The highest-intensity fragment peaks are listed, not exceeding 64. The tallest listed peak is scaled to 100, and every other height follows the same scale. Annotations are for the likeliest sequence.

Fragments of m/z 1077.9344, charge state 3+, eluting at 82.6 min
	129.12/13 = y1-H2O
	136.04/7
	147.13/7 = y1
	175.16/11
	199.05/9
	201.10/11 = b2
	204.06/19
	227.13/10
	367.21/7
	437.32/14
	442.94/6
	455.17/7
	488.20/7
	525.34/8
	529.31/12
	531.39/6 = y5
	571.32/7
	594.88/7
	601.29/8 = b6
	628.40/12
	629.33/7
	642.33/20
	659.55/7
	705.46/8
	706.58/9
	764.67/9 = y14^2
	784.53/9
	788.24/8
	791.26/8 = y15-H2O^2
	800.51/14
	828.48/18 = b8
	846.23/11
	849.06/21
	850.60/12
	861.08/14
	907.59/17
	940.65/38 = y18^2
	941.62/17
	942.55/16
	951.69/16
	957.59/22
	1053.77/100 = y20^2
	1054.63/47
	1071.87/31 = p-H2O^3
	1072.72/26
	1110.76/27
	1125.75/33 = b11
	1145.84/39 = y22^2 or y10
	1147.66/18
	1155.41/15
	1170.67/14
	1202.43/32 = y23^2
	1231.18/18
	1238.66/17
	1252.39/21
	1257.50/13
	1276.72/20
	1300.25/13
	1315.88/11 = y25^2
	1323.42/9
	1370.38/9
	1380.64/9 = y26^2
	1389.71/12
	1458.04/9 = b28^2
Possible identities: {"LSAEAEKVLALPEPSPAAPTLRSELELTLGK as its M+1 isotope": 0.75}
Neutral mass: 3230.781 Da (M+1 peak)

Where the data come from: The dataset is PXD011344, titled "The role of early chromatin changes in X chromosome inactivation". Sample from Mus musculus. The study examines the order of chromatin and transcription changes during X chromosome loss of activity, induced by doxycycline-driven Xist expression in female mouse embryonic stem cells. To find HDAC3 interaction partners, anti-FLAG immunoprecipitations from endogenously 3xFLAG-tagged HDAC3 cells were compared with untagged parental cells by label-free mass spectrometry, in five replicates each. Sample conditions: strain: TX1072 female embryonic stem cell line or derived clone; material: embryonic stem cell nuclear extract; extract: anti-FLAG immunoprecipitation, on-bead digest. The digestion used trypsin. Fragment spectra were generated by HCD and measured on Orbitrap Fusion. Fragment m/z values are accurate only to about 0.5.